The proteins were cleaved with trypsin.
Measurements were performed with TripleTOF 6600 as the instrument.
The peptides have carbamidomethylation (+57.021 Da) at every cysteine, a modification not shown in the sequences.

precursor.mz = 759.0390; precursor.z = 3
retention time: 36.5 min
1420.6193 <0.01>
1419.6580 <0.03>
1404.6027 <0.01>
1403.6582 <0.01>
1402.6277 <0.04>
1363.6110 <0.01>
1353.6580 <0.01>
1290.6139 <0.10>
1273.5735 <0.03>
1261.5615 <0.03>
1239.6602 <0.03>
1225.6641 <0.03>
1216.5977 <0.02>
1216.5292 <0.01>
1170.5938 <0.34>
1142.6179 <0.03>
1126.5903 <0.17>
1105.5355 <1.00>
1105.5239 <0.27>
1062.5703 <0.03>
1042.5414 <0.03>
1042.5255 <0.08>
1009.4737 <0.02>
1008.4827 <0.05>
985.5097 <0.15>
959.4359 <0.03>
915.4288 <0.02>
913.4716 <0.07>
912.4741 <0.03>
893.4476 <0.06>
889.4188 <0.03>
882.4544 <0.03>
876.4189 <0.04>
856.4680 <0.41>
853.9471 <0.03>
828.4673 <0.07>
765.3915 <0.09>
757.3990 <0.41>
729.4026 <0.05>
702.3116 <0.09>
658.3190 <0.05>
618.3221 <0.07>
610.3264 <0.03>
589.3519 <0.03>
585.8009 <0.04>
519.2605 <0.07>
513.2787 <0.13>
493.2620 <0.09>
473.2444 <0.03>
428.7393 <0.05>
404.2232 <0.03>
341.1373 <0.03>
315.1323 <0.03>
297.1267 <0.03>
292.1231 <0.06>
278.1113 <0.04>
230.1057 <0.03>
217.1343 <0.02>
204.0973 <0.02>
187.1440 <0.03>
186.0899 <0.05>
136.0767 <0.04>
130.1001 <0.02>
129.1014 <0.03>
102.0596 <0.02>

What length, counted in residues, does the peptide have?
Residues: 19.

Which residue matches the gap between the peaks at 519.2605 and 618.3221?
The spacing of 99.0616 matches valine (V), whose residue mass is 99.0684.

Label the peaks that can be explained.
y3 +WAK 404.22, y4 +D 519.26, y5 +V 618.32, y6 +F 765.39, y7 +Q 893.45, y8 +D 1008.48, y9 +P 1105.54, y11 +GQ 1290.61, y12 +E 1419.66, b2++ +NR 136.08, b4 +LE 513.28, b5 +P 610.33, b6 +F 757.40, b7 +V 856.47, b7++ 428.74, b8 +E 985.51, b8++ 493.26, b9 +G 1042.53, b10 +Q 1170.59, b10++ 585.80, y1-H2O 129.10, y7-NH3 876.42, y11-NH3 1273.57, y12-NH3 1402.63, a6 729.40, internal-EGQ 315.13, internal-PFVEGQ 658.32, internal-PDQFVD 702.31

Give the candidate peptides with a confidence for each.
* NRLEPFVEGQPDQFVDWAK: very strong

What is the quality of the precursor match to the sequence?
Calculation gives m/z 759.0429, hence an error of -5.2 ppm.

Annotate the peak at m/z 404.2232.
At m/z 404.2232 the ion is y3, which denotes the last 3 residues (WAK), charge 1+.